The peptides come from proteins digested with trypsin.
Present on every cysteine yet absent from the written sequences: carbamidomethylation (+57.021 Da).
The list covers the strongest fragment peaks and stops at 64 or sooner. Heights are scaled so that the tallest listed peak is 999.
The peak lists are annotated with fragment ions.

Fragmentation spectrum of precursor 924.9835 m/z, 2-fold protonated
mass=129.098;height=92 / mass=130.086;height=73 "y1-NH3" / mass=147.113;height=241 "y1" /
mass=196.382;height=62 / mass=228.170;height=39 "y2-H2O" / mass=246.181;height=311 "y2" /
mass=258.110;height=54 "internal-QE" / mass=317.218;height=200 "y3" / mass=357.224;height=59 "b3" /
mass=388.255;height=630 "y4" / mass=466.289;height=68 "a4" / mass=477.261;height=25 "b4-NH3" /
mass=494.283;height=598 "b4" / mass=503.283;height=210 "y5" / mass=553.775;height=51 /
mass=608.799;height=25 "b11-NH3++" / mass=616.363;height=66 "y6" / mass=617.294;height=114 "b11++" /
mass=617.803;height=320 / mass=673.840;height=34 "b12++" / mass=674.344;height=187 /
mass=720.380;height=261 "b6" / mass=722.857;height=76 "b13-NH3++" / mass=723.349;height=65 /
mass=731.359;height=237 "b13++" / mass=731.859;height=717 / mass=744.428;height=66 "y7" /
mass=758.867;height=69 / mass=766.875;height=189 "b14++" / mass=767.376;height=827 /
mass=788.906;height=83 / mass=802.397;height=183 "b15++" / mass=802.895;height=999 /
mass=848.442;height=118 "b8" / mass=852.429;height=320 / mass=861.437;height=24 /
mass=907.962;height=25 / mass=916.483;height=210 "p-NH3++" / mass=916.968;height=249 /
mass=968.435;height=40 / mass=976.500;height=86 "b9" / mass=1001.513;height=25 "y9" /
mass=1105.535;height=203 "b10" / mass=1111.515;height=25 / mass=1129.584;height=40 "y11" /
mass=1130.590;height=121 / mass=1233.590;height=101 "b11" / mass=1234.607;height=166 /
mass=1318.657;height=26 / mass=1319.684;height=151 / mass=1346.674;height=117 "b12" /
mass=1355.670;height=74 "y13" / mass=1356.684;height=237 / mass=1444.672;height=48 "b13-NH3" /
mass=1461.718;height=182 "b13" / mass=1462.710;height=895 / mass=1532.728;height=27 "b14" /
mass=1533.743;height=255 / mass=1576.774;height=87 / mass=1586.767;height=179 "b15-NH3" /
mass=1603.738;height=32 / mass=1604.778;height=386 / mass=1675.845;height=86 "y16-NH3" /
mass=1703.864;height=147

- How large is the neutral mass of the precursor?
  1847.952 Da, where the mass equals 2 times (m/z − 1.00728).

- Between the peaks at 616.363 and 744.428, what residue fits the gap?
  With a residue mass of 128.059, glutamine (Q) matches the gap of 128.065.

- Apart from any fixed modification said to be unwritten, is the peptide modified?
  No modifications to list.

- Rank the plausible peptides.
  RLSHPEGAQEQIDAAVK
Assignment confidence: almost certain, 99%